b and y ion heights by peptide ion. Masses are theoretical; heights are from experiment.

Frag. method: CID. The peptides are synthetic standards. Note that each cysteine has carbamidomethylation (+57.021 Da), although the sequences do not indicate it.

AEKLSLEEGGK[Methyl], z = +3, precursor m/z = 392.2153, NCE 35
161.128 30 y1
201.087 220 b2
202.611 40 y4^2
218.150 60 y2
265.153 10 b5^2
267.132 50 y5^2
275.171 400 y3
321.695 160 b6^2
323.674 90 y6^2
329.182 50 b3
367.190 40 y7^2
386.216 480 b7^2
404.214 569 y4
423.732 90 y8^2
442.266 110 b4
450.737 90 b8^2
479.248 250 b9^2
487.779 999 y9^2
507.759 10 b10^2
529.298 110 b5
533.257 330 y5
552.301 200 y10^2
642.382 160 b6
646.341 20 y6
771.425 50 b7

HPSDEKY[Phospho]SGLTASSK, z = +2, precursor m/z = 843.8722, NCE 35
235.119 50 b2
321.177 40 y3
392.214 50 y4
437.178 90 b4
493.262 60 y5
512.692 30 b8^2
566.221 70 b5
606.346 30 y6
625.787 50 y11^2
663.367 30 y7
683.787 40 b12^2
694.315 40 b6
727.303 350 b13^2
750.399 60 y8
770.819 150 b14^2
775.343 999 y14^2
993.429 50 y9
1024.377 10 b8
1081.399 20 b9
1121.524 60 y10
1194.483 60 b10
1250.566 120 y11
1295.530 30 b11
1365.593 130 y12
1366.568 70 b12
1452.625 959 y13
1453.599 290 b13
1549.678 10 y14

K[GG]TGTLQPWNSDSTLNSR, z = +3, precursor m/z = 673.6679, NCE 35
262.151 30 y2
344.193 20 b2
372.206 60 b6^2
376.194 110 y3
401.214 20 b3
420.732 30 b7^2
440.212 10 y8^2
489.278 110 y4
497.233 70 y9^2
502.262 30 b4
513.772 180 b8^2
570.793 140 b9^2
590.326 90 y5
614.309 120 b10^2
615.346 170 b5
638.799 999 y11^2
702.829 70 y12^2
715.339 30 b12^2
743.405 879 b6
759.371 20 y13^2
765.863 70 b13^2
792.385 140 y7
822.405 60 b14^2
838.405 30 y15^2
840.457 10 b7
879.417 250 y8
922.942 20 b16^2
993.460 200 y9
1026.537 50 b8
1179.539 10 y10
1276.592 40 y11

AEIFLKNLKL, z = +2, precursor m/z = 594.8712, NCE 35
201.087 220 b2
260.197 110 y2
314.171 240 b3
373.281 50 y3
438.289 200 y7^2
461.239 180 b4
465.276 20 b8^2
487.324 140 y4
494.831 999 y8^2
529.324 180 b9^2
559.353 90 y9^2
574.324 130 b5
615.419 270 y5
702.419 40 b6
728.503 300 y6
816.461 70 b7
875.571 430 y7
929.545 509 b8
988.655 130 y8
1057.641 20 b9

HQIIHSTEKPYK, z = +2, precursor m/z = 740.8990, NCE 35
266.125 380 b2
310.176 100 y2
358.696 20 b6^2
379.209 200 b3
383.211 30 y6^2
407.229 689 y3
426.727 20 y7^2
473.741 40 b8^2
492.293 400 b4
535.324 789 y4
537.788 90 b9^2
551.798 60 y9^2
586.315 50 b10^2
608.340 70 y10^2
629.352 420 b5
664.366 200 y5
667.846 380 b11^2
672.370 629 y11^2
716.384 310 b6
765.414 170 y6
817.432 110 b7
852.446 470 y7
946.474 899 b8
989.505 859 y8
1074.569 999 b9
1102.589 699 y9
1171.622 10 b10
1215.673 999 y10
1334.685 20 b11
1343.732 50 y11

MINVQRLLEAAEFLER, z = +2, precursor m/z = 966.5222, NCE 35
304.162 10 y2
359.175 100 b3
417.246 50 y3
458.243 60 b4
539.282 20 y9^2
549.310 30 b9^2
564.314 470 y4
584.829 50 b10^2
586.302 20 b5
595.824 20 y10^2
620.348 50 b11^2
673.875 30 y11^2
684.869 20 b12^2
693.357 100 y5
737.904 40 y12^2
742.403 180 b6
758.403 40 b13^2
764.394 160 y6
787.438 160 y13^2
814.945 30 b14^2
835.431 999 y7
844.460 90 y14^2
855.487 110 b7
879.466 50 b15^2
901.002 80 y15^2
968.571 40 b8
1077.557 290 y9
1097.614 629 b9
1168.651 180 b10
1190.642 360 y10
1239.688 170 b11
1346.743 20 y11
1368.730 609 b12
1474.801 10 y12
1515.799 110 b13
1628.883 50 b14
1757.925 420 b15